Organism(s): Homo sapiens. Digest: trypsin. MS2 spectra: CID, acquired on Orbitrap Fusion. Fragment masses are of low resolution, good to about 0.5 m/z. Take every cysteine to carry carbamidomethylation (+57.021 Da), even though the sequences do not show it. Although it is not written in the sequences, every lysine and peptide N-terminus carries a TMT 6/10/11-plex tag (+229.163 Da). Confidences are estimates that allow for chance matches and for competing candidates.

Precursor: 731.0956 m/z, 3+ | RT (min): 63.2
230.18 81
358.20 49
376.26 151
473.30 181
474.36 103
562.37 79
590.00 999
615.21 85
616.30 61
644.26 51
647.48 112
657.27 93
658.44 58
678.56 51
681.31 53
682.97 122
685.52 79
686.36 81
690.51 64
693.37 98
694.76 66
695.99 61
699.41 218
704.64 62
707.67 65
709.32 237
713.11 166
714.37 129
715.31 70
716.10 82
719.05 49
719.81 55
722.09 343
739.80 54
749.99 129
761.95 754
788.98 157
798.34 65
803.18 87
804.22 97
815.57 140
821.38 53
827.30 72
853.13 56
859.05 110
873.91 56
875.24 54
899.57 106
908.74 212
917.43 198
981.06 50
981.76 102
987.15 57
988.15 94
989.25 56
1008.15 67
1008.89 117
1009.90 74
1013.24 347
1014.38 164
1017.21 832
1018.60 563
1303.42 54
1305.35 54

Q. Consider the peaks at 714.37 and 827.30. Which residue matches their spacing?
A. The peaks are 112.93 apart, matching leucine or isoleucine (L/I) with residue mass 113.08.

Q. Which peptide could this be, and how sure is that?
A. QQEVIADKQMSVK (99%)

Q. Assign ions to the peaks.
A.
  376.26 y(1)
  562.37 y(3)
  590.00 y(6)^2+
  615.21 b(3)
  647.48 y(7)^2+
  682.97 y(8)^2+
  686.36 b(8)^2+ or a(4)
  693.37 y(4)
  714.37 b(4)
  715.31 b(4) isotope
  749.99 b(9)^2+
  788.98 y(10)^2+
  815.57 b(10)^2+
  821.38 y(5)
  827.30 b(5)
  859.05 b(11)^2+
  899.57 b(12)-18^2+
  908.74 b(12)^2+ or y(12)-18^2+
  917.43 y(12)^2+
  1013.24 b(7)
  1014.38 b(7) isotope

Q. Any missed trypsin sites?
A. 1, on the C-terminal side of K8.

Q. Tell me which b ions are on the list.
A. b3, b4, b5, b7, b9, b10 and b11.